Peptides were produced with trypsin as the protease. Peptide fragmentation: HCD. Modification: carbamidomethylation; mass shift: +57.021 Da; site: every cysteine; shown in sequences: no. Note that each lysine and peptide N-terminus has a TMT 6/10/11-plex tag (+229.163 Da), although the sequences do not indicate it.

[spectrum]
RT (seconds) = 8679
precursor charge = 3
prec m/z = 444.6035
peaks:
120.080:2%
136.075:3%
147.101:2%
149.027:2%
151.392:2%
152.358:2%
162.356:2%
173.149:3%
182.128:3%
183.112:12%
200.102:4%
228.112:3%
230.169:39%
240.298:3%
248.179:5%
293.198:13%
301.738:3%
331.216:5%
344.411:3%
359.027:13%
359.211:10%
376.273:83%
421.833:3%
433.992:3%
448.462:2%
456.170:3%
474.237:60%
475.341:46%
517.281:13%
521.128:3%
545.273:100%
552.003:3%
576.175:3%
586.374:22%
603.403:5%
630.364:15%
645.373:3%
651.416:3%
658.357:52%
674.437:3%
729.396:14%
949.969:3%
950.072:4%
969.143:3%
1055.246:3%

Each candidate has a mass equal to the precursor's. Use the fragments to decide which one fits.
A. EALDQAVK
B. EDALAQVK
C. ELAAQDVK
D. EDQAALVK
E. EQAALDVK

EDALAQVK (B).

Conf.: 0.99
Assigned peaks: internal AQ (200.10) | cleaved tag (230.17) | a1 (331.22) | b1 (359.21) | y1 (376.27) | b2 (474.24) | y2 (475.34) | a3 (517.28) | b3 (545.27) | y3-NH3 (586.37) | y3 (603.40) | a4 (630.36) | b4 (658.36) | y4 (674.44) | b5 (729.40)